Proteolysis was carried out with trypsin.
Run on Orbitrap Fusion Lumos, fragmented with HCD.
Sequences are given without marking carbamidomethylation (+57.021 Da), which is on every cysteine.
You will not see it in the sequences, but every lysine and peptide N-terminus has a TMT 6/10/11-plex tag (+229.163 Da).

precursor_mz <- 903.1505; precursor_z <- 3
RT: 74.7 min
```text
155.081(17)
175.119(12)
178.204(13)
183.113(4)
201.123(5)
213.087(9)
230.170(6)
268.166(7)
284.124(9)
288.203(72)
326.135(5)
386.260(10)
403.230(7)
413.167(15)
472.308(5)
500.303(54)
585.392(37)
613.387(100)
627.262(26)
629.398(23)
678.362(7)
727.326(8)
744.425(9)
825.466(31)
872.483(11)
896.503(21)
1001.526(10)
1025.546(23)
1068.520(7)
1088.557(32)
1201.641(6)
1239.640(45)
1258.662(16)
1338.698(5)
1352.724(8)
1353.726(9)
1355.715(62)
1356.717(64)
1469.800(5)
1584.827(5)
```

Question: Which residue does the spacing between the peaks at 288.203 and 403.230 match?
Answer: The residue mass of aspartate (D) is 115.027, which matches the gap of 115.027.

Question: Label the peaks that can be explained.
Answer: internal PG = 155.081; y1 = 175.119; internal LS-18 = 183.113; internal LS = 201.123; internal PN[Deamidated] = 213.087; tag ion = 230.170; internal LPG = 268.166; internal PN[Deamidated]A = 284.124; y2 = 288.203; b2 = 386.260; y3 = 403.230; internal PN[Deamidated]AE = 413.167; a3 = 472.308; b3 = 500.303; a4 = 585.392; b4 = 613.387; internal PN[Deamidated]AEVD = 627.262; y5 = 629.398; y12^2 = 678.362; y6 = 744.425; b6 = 825.466; y7 = 872.483; b7 = 896.503; y8 = 1001.526; b8 = 1025.546; y9 = 1088.557; y10 = 1201.641; b10 = 1239.640; y11 = 1258.662; y12-17 = 1338.698; b11 = 1352.724; b11+i = 1353.726; y12 = 1355.715; y12+i = 1356.717

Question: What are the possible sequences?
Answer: GVNLPN[Deamidated]AEVDLPGLSEQDLLDLR [0.98]